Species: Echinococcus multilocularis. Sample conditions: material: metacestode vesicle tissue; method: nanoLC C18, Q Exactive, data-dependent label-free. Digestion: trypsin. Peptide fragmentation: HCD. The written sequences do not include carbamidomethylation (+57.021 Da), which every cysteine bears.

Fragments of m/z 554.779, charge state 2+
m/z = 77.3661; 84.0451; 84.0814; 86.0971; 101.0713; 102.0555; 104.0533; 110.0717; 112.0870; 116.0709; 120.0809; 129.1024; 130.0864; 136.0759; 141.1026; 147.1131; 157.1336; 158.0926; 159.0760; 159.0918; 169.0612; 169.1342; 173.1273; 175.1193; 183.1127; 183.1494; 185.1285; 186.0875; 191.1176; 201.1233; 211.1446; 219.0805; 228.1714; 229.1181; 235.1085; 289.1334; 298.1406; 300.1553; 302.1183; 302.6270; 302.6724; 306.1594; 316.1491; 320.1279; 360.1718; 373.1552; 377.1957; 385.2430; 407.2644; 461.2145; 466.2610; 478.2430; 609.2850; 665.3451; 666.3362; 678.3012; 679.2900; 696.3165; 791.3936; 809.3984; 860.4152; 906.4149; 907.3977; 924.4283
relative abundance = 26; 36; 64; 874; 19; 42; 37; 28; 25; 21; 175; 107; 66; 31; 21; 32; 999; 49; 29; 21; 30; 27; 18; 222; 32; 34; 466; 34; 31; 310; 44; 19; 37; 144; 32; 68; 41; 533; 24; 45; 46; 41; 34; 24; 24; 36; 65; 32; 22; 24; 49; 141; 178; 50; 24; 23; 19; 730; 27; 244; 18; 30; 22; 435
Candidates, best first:
  ALDISMTAMR [99%]
Modifications: none; Calculated mass: 1107.5417 Da; Bond coverage: 8 of 9; Protein match: Chloride intracellular channel 4 (EmuJ_000715200, A0A068YBC1); Taxon: Echinococcus multilocularis; Order not shown by the fragments: A1-L2
Fragment ions: y1 (175.1193), y2 (306.1594), y3 (377.1957), y4 (478.2430), y5 (609.2850), y6 (696.3165), y7 (809.3984), y8 (924.4283), b2 (185.1285), b3 (300.1553), y1-NH3 (158.0926), y2-NH3 (289.1334), y3-NH3 (360.1718), y4-NH3 (461.2145), y6-H2O (678.3012), y6-NH3 (679.2900), y7-H2O (791.3936), y8-H2O (906.4149), y8-NH3 (907.3977), a2 (157.1336), int IS-CO (173.1273), int IS-H2O (183.1127), int IS (201.1233), int SM (219.0805), int LD (229.1181), int DIS-H2O (298.1406), int SMT-H2O (302.1183), int DIS (316.1491), int SMT (320.1279), immonium L/I (86.0971), immonium M (104.0533), immonium R-NH3 (112.0870)